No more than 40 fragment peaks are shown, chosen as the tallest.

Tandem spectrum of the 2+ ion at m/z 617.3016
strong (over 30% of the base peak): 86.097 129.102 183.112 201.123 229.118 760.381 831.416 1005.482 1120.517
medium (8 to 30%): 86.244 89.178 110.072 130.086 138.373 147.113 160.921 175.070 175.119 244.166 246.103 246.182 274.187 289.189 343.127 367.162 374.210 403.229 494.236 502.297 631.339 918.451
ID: LDSSAEEVNAAK (near certain)
Mods: none; Chemical formula: C50H84N14O22; Matched intensity: 72%; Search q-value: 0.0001; From protein: 60S ribosomal protein L13 (ASPBRDRAFT_49821, A0A1L9UYP9); Residues: 136-147; Taxon: Aspergillus brasiliensis; Observed mass: 1232.589 Da
Labelled peaks: 147.113 (y1), 289.189 (y3), 403.229 (y4), 502.297 (y5), 631.339 (y6), 760.381 (y7), 831.416 (y8), 918.451 (y9), 1005.482 (y10), 1120.517 (y11), 229.118 (b2), 129.102 (y1-H2O), 130.086 (y1-NH3), 494.236 (y10-H2O(2+)), 201.123 (a2), 175.070 (int. SS), 86.097 (L/I immonium)

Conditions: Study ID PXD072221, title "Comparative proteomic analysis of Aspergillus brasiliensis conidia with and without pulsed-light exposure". The sample comes from Aspergillus brasiliensis CBS 101740. Recorded for this sample: strain: CBS 101740; material: conidia; treatment: pulsed light; dose: 1.24 J/cm2. The digestion used trypsin. Instrument used: Q Exactive HF.